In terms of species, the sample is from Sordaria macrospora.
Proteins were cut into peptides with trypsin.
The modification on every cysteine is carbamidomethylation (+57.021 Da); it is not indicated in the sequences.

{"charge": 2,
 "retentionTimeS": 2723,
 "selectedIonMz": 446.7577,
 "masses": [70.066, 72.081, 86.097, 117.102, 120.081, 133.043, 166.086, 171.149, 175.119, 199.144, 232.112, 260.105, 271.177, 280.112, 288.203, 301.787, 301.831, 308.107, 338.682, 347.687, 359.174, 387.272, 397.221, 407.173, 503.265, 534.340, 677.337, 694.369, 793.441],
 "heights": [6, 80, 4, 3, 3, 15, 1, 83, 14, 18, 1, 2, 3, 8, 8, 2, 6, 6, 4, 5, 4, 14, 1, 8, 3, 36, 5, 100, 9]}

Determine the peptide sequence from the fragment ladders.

Precursor record: m/z 446.7577 | charge 2+ | neutral mass 891.501 Da.

y ladder (C-terminus first), start = water + proton (19.018):
y1 175.119: +156.101 = R
y2 288.203: +113.084 = L/I
y3 387.272: +99.069 = V
y4 534.340: +147.068 = F
y5 694.369: +160.029 = C(+57.02)
y6 793.441: +99.072 = V
The gap from the last y ion to the whole peptide (MH+) is 99.07, which corresponds to V

In the b series, reading runs from the N-terminus and begins at a proton (1.007):
b2 199.144: +198.137 = tentatively V + V
b3 359.174: +160.030 = C(+57.02)

Peptide match VVCFVLR; calc. mass 891.500 Da. Note that the steps do not separate L from I.

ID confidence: 0.99
Ion assignments:
694.37,y5
171.15,a2
72.08,imm(V)
534.34,y4
199.14,b2
133.04,imm(C(cam))
387.27,y3
175.12,y1
793.44,y6
280.11,internal-CF-CO
407.17,internal-VCF
288.20,y2
308.11,internal-CF
347.69,y5++
677.34,y5-NH3
86.10,imm(L/I)
359.17,b3
271.18,y2-NH3
120.08,imm(F)
260.11,internal-VC
397.22,y6++
232.11,internal-VC-CO